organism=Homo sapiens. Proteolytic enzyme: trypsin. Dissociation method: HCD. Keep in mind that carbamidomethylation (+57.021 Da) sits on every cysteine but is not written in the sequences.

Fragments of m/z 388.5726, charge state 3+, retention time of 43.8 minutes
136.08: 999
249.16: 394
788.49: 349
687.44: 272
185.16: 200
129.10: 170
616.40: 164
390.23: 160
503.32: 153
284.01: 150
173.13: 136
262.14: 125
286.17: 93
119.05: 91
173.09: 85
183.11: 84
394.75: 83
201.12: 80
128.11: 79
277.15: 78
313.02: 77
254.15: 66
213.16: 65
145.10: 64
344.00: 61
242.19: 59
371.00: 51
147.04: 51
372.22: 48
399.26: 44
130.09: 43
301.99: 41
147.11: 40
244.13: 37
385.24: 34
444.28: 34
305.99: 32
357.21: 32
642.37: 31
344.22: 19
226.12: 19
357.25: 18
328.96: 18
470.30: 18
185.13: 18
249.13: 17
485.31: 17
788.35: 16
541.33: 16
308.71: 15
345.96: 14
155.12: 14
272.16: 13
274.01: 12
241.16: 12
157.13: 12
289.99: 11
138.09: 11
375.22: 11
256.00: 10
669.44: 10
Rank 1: YLVTALIKDK (0.99)
Molecular formula: C55H94N12O15
Theoretical neutral mass: 1162.6962 Da
Species: Homo sapiens
Order not fixed by the main ion series: Y1-L2
What each peak is: 129.10 -> y1-H2O, 130.09 -> y1-NH3, 136.08 -> immonium Y, 145.10 -> TA-CO internal, 147.11 -> y1, 157.13 -> AL-CO internal, 173.09 -> TA internal, 173.13 -> VT-CO internal, 183.11 -> VT-H2O internal, 185.13 -> AL internal, 185.16 -> LV-CO internal, 201.12 -> VT internal, 213.16 -> LV internal, 242.19 -> IK internal, 244.13 -> y2-H2O, 249.16 -> a2, 254.15 -> VTA-H2O internal, 262.14 -> y2, 272.16 -> VTA internal, 277.15 -> b2, 286.17 -> TAL internal, 308.71 -> y5 2+, 344.22 -> y6 2+, 357.21 -> IKD internal, 372.22 -> y3-H2O, 385.24 -> LVTA internal, 390.23 -> y3, 394.75 -> y7 2+, 399.26 -> TALI internal, 444.28 -> y8 2+, 470.30 -> LIKD internal, 485.31 -> y4-H2O, 503.32 -> y4, 616.40 -> y5, 687.44 -> y6, 788.49 -> y7